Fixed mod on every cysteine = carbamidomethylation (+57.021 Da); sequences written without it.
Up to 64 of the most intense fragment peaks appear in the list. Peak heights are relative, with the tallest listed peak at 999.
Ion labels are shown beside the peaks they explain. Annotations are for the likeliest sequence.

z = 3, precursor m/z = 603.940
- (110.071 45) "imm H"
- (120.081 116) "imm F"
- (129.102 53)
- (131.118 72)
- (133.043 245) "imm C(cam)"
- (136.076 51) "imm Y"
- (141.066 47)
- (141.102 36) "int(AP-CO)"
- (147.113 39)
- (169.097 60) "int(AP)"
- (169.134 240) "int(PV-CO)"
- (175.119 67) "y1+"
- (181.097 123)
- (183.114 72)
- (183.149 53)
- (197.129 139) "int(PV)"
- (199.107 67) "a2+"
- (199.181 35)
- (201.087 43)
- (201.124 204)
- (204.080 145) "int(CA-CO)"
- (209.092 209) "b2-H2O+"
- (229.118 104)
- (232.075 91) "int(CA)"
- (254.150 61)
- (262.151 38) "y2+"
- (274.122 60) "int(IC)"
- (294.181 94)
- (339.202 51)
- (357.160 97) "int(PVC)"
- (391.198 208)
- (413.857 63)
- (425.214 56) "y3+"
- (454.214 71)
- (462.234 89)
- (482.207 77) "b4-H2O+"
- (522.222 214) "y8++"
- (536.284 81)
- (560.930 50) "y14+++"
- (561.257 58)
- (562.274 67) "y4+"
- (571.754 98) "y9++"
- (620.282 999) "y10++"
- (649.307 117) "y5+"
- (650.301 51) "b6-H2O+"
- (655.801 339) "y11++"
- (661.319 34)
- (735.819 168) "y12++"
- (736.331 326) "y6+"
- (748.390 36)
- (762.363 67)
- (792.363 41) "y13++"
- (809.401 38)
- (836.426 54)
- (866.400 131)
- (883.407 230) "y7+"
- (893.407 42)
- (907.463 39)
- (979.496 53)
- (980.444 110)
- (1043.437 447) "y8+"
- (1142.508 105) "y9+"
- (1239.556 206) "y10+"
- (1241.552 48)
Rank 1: EPICAPVCFSSHYSR - 99%
Mods: only the fixed ones
Chemical formula: C78H116N22O24S2
Calculated monoisotopic mass: 1808.7974 Da
Intensity explained: 70%
Cleavages seen: 14 of 14
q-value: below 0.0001
Protein: 2',3'-cyclic-nucleotide 3'-phosphodiesterase (cnp, A0A8D3A4N8)
Location: 732-746
Precursor neutral mass: 1808.798 Da

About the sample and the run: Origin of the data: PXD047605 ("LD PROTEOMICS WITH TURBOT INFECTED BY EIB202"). The analysed material came from Scophthalmus maximus. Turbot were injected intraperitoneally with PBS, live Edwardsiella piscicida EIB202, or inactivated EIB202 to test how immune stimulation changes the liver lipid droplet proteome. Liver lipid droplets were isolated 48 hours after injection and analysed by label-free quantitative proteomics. Sample details: material: liver lipid droplets; time: 48 hours post-injection; treatment: PBS injection (control). The peptides result from digestion with trypsin. Recorded with HCD fragmentation (instrument: Q Exactive HF).